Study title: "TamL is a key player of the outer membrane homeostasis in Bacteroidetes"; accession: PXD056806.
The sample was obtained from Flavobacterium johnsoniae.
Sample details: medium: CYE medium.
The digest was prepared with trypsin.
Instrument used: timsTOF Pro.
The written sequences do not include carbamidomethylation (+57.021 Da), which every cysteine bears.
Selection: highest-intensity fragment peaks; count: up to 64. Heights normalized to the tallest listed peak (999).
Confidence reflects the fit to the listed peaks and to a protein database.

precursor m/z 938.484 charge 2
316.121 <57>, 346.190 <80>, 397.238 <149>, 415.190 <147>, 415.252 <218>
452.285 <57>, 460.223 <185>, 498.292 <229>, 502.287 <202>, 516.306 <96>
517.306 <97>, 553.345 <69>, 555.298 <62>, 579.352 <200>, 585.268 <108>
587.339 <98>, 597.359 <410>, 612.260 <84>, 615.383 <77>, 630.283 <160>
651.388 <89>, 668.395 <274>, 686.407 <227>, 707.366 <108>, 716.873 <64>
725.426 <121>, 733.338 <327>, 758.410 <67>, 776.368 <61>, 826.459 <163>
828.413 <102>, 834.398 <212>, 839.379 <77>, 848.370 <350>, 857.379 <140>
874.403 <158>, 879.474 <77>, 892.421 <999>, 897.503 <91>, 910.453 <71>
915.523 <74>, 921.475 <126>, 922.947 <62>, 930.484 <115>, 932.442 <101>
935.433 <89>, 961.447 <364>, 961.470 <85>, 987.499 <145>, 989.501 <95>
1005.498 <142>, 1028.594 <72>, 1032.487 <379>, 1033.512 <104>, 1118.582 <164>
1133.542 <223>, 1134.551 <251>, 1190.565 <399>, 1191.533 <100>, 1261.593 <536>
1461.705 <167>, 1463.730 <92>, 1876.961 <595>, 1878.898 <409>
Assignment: ITTVTVAGTAIDCLNNGR
How sure: 99%
Close rivals: none found
Modified residues: only the fixed ones
Chemical formula: C77H134N24O28S
Calculated monoisotopic mass: 1874.9520 Da
Bond coverage: 10 of 17
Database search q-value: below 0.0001
Source protein: SprB (sprB, A1E5U5)
Taxon: Flavobacterium johnsoniae
Measured neutral mass: 1874.953 Da
Assignments: 397.238 is b4-18 | 415.252 is b4 | 460.223 is y4 | 498.292 is b5-18 | 516.306 is b5 | 597.359 is b6-18 | 615.383 is b6 | 668.395 is b7-18 | 686.407 is b7 | 725.426 is b8-18 | 733.338 is y6 | 826.459 is b9-18 | 848.370 is y7 | 897.503 is b10-18 | 915.523 is b10 | 961.447 is y8 | 1028.594 is b11 | 1032.487 is y9 | 1133.542 is y10 | 1134.551 is y10 isotope | 1190.565 is y11 | 1261.593 is y12 | 1461.705 is y14